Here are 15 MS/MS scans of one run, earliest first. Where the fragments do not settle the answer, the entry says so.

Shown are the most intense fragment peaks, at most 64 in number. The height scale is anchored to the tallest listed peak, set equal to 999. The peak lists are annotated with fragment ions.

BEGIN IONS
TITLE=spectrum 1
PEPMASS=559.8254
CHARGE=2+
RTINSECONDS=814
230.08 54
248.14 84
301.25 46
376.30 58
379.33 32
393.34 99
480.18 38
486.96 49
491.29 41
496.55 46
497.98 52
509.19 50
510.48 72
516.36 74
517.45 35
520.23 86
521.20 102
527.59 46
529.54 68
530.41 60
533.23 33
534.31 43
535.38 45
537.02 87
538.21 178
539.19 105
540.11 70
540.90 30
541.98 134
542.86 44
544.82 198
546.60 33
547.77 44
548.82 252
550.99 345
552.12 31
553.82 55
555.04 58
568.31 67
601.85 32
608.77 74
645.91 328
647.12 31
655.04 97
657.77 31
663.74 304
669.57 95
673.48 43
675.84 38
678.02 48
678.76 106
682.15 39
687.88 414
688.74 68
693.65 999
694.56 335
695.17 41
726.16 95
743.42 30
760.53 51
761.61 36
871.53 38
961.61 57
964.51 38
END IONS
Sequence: no reliable match

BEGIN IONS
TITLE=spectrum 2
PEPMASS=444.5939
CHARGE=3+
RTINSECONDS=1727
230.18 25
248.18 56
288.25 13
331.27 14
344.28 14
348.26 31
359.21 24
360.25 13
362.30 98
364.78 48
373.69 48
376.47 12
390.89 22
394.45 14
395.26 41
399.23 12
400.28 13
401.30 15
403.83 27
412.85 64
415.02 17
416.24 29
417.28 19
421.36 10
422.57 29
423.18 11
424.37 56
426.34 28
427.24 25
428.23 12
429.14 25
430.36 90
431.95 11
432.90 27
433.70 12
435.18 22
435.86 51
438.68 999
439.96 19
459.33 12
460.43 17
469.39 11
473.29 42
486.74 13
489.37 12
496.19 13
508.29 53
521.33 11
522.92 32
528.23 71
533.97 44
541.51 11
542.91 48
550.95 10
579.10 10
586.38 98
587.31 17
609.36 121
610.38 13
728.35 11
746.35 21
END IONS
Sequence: no peptide assigned

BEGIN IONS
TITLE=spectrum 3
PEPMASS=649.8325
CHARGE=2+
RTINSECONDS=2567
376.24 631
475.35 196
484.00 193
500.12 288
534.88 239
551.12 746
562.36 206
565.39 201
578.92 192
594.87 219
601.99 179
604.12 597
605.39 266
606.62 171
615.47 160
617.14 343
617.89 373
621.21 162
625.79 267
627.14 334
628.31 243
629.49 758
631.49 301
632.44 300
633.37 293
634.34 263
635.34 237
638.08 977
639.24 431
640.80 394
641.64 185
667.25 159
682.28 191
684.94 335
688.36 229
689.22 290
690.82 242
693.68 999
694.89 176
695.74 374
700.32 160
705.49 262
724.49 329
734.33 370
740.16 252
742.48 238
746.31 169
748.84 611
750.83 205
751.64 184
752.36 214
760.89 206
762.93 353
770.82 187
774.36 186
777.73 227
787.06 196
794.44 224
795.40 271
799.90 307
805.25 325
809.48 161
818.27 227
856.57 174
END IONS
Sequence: none found

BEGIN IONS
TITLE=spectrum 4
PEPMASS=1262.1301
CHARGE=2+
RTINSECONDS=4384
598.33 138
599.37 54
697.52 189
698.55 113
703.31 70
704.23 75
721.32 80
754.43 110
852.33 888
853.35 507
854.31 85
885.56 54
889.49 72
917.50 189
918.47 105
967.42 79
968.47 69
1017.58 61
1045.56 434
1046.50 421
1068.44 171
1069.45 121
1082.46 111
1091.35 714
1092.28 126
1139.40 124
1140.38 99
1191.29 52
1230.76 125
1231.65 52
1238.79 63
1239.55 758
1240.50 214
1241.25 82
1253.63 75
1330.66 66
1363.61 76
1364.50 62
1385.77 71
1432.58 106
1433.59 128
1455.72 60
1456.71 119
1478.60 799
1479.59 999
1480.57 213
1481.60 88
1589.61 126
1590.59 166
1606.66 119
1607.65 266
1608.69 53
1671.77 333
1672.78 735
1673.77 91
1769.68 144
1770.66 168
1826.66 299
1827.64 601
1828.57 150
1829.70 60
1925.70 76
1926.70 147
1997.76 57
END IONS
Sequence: no peptide assigned

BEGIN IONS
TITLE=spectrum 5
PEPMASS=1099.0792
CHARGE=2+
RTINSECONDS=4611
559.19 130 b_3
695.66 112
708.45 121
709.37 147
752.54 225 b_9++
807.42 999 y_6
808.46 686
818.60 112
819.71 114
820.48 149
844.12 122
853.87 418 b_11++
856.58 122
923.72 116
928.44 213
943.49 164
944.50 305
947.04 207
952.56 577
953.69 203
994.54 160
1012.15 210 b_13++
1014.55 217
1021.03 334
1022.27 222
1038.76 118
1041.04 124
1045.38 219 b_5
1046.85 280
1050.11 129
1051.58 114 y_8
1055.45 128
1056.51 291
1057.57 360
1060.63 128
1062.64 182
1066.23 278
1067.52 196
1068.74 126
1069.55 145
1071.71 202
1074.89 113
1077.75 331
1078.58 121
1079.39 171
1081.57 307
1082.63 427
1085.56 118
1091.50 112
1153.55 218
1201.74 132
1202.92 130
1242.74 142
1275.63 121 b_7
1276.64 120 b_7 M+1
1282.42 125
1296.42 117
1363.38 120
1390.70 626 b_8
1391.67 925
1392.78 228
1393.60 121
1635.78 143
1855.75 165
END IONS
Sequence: (+229.16)-LSEK(+229.16)ETEDLMAWMR (99%)
Precursor error: +5.2 ppm
Protein's organism: Mus musculus

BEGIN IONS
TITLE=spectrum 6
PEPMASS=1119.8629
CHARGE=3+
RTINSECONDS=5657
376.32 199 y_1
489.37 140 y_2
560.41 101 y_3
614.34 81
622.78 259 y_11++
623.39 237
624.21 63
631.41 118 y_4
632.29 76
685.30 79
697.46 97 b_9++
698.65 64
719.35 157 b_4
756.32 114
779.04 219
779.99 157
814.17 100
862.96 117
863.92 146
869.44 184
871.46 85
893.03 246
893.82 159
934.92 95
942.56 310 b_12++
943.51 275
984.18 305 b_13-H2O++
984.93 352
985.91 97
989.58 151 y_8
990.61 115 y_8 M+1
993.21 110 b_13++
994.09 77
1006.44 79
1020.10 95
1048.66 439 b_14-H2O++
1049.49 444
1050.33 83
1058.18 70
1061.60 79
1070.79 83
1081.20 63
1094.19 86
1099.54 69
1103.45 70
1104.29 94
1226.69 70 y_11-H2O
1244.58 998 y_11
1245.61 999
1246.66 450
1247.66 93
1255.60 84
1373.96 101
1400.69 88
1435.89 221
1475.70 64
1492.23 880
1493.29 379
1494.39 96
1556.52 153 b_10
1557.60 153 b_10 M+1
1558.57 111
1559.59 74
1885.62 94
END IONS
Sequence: (+229.16)-MTEQPMM(+15.99)C(+125.05)AYC(+125.05)VTEPSAGSDVAAIK(+229.16) (40%); else (+229.16)-MTEQPM(+15.99)MC(+125.05)AYC(+125.05)VTEPSAGSDVAAIK(+229.16) (40%); else (+229.16)-M(+15.99)TEQPMMC(+125.05)AYC(+125.05)VTEPSAGSDVAAIK(+229.16) (5%)
Too few site-determining ions to place the modification firmly.
Protein's organism: Mus musculus

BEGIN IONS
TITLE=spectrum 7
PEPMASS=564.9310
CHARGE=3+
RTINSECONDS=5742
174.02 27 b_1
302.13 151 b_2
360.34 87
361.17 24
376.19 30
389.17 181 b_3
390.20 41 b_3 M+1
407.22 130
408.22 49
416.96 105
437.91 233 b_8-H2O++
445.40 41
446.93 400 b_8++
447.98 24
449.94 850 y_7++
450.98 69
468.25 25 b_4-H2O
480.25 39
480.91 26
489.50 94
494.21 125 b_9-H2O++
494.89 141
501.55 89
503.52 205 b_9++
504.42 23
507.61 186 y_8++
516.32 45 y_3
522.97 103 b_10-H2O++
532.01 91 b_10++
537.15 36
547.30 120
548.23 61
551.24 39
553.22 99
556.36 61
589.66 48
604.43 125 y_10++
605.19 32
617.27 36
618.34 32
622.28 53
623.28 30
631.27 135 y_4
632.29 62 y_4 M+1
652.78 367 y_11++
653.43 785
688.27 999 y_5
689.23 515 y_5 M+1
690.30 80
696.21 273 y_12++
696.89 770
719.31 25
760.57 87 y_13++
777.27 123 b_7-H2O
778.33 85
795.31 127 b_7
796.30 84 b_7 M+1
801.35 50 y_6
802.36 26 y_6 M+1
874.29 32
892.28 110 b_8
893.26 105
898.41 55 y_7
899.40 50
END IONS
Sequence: (+42.01)-MQSPPPDPLGDC(+125.05)LR (99%)
Precursor error: +3.8 ppm
Protein's organism: Mus musculus

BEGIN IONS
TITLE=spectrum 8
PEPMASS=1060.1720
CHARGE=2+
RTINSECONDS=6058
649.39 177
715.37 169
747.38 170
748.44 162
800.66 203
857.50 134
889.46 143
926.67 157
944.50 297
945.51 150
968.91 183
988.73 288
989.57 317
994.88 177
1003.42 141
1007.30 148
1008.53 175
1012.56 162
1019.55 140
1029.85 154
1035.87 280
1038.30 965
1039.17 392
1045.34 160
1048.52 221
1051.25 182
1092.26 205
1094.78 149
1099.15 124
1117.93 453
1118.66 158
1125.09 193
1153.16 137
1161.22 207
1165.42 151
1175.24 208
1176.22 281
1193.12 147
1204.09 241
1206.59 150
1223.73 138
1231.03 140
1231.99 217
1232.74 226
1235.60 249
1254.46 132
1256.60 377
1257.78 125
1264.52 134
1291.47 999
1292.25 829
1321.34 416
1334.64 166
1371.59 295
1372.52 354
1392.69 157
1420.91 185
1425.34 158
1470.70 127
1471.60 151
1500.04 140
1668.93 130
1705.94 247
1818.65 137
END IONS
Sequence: unidentified

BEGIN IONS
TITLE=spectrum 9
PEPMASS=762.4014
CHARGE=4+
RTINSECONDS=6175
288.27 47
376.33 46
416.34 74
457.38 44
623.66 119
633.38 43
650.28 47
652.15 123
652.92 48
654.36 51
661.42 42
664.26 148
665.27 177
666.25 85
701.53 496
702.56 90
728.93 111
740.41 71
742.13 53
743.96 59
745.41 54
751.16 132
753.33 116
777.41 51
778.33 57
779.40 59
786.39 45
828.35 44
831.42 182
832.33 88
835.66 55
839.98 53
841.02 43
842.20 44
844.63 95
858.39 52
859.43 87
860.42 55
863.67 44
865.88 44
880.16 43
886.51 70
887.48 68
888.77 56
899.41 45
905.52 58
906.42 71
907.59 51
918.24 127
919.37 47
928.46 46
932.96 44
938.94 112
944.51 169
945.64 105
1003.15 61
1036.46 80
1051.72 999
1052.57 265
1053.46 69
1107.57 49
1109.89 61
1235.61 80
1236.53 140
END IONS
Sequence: unknown

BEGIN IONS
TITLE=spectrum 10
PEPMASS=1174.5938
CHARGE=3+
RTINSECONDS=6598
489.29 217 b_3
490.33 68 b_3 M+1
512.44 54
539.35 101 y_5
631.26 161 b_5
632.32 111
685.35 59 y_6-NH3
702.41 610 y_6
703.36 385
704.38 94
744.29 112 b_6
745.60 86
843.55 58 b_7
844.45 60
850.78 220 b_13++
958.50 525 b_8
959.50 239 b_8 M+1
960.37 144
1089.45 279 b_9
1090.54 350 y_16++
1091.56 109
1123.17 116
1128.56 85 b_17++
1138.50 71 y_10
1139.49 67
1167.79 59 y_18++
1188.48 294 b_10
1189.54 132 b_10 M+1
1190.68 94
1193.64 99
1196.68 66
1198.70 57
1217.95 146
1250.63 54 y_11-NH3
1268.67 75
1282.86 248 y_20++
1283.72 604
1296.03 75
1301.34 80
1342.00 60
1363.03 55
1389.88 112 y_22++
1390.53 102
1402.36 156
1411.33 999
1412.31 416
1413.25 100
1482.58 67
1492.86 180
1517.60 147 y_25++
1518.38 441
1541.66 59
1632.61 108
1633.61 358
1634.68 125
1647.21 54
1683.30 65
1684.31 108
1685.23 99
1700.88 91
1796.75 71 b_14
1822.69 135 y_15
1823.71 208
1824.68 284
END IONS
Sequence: (+229.16)-SGDAAIVDMVPGK(+229.16)PMC(+125.05)VESFSDYPPLGR (99%)
Precursor error: +4.2 ppm
Protein's organism: Mus musculus

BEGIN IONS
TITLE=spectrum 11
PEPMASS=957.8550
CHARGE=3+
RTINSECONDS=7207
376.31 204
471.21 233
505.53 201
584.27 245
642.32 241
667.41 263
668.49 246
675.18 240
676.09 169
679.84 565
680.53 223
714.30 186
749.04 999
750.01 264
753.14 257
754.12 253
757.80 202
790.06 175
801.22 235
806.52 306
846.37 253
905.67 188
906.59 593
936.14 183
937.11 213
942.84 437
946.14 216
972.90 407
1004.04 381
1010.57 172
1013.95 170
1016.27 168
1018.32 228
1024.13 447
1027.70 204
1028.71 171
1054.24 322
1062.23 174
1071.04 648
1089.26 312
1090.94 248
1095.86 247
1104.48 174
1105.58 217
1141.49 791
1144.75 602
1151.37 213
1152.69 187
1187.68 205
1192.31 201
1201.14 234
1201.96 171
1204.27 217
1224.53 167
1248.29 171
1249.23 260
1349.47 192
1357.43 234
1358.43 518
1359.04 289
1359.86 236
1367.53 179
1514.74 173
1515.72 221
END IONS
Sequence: unidentified

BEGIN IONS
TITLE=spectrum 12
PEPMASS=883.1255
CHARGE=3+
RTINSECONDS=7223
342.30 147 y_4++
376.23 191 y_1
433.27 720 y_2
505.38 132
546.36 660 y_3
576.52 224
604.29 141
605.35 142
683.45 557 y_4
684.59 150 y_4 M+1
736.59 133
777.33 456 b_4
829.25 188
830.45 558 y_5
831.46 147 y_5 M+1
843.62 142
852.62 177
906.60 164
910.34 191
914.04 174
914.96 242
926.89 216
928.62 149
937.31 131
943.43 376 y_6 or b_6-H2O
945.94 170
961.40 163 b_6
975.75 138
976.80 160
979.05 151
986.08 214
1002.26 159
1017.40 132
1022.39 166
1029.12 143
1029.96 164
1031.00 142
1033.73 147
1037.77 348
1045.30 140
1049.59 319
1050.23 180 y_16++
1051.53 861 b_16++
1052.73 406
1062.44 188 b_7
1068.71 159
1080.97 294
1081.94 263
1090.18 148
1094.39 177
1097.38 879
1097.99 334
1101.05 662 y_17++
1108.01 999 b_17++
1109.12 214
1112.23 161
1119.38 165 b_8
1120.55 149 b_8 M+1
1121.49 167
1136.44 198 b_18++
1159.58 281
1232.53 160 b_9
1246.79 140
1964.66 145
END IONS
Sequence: (+229.16)-SMTC(+125.05)PSTGLEEDVLFHIGK(+229.16) (99%)
Precursor error: +4.1 ppm
Protein's organism: Mus musculus

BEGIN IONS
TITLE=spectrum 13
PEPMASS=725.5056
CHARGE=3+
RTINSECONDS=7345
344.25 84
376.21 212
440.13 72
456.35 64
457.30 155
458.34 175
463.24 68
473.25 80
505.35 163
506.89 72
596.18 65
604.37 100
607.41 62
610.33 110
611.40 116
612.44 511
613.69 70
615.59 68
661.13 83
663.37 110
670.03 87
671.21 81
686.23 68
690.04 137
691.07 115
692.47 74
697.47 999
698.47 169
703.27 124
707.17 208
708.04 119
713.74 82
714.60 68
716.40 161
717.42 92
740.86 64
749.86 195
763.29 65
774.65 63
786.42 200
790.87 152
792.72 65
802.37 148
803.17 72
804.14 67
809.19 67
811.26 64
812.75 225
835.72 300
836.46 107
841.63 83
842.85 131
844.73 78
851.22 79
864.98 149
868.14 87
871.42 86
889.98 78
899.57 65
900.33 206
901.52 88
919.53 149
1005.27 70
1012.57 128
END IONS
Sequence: unassigned

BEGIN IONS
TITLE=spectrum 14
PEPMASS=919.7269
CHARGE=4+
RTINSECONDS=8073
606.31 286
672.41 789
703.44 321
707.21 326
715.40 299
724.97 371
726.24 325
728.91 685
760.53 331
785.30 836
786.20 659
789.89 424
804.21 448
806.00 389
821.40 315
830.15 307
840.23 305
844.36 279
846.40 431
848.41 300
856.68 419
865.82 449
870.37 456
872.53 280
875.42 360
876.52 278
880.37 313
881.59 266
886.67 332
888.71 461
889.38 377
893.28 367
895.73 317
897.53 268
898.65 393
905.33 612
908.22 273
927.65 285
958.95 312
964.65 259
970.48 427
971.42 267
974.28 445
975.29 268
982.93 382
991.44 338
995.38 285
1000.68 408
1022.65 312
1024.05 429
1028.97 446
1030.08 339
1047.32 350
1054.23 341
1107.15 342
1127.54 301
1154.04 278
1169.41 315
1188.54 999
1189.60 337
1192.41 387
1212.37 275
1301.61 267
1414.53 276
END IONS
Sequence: unidentified

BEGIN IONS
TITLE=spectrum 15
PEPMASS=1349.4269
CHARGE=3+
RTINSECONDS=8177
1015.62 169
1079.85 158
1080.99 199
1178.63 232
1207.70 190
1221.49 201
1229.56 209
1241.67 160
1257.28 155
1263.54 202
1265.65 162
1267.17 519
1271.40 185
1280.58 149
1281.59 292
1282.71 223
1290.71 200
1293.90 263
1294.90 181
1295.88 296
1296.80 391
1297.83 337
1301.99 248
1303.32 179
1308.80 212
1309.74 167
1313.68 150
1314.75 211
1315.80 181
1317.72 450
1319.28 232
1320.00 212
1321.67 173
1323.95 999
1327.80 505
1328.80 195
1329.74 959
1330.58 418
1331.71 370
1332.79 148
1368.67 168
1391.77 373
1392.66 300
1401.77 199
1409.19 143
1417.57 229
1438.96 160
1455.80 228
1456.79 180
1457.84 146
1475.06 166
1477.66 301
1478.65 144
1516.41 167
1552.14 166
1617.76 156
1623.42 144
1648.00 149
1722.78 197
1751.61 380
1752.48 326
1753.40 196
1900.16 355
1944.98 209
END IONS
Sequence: unknown

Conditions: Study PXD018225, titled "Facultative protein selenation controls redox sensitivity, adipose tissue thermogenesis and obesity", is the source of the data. Sample: Mus musculus. Proteins were proteolysed with trypsin. Mass spectrometer: LTQ Orbitrap Velos. Fragmentation method: CID. Expect fragment mass errors of up to 0.5 m/z.